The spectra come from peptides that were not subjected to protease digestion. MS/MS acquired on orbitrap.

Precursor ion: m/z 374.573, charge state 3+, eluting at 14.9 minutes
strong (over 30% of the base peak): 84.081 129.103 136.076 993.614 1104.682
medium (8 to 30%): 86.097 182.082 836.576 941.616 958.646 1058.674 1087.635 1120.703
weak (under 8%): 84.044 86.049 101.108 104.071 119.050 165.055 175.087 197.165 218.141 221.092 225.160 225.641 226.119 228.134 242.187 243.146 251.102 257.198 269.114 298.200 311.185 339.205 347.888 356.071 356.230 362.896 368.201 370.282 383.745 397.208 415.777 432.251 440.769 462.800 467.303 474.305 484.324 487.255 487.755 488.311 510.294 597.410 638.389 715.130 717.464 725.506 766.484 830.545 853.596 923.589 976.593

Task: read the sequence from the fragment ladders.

The neutral mass of the precursor (m/z 374.573, 3+) is 1120.697 Da.

y ions: C-terminus first, starting mass water plus a proton (19.018):
y1 182.082: +163.064 = Y
y2 269.114: +87.032 = S
y3 397.208: +128.094 = K
y4 510.294: +113.086 = L/I
y5 638.389: +128.095 = K
y6 766.484: +128.095 = K
y8 993.614: +227.130 = perhaps A + R, or L/I + N, or Q + V (order unknown)
From the end of the y ladder to the whole peptide (MH+): 128.09 = K

b-ion ladder, read starting at the N-terminus, from a single proton (1.007):
b2 242.187: +241.180 = perhaps K + L/I (order unknown)
b3 356.230: +114.043 = N
b4 484.324: +128.094 = K
b6 725.506: +241.182 = perhaps K + L/I (order unknown)
b7 853.596: +128.090 = K
Taking water and the last b ion from MH+ leaves 250.10 = perhaps S + Y (order unknown)

b 242.187 plus y 993.614 differs from the neutral mass plus two protons by 113.09 = L/I

Spectrum assigned to KLNKKLKSY (calc. 1120.697 Da). Telling L from I takes more than these masses.

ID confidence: 99%
What each peak is:
mz,ion
84.081,K-NH3 immonium
86.097,L/I immonium
101.108,a1
136.076,Y immonium
182.082,y1
225.160,b2-NH3
242.187,b2
251.102,y2-H2O
269.114,y2
298.200,b5-NH3^2
311.185,y5-NH3^2
339.205,b3-NH3
356.230,b3
370.282,int KKL
383.745,y6^2
397.208,y3
432.251,y7-NH3^2
440.769,y7^2
467.303,b4-NH3
484.324,b4
510.294,y4
638.389,y5
725.506,b6
766.484,y6
836.576,b7-NH3
853.596,b7
976.593,y8-NH3
993.614,y8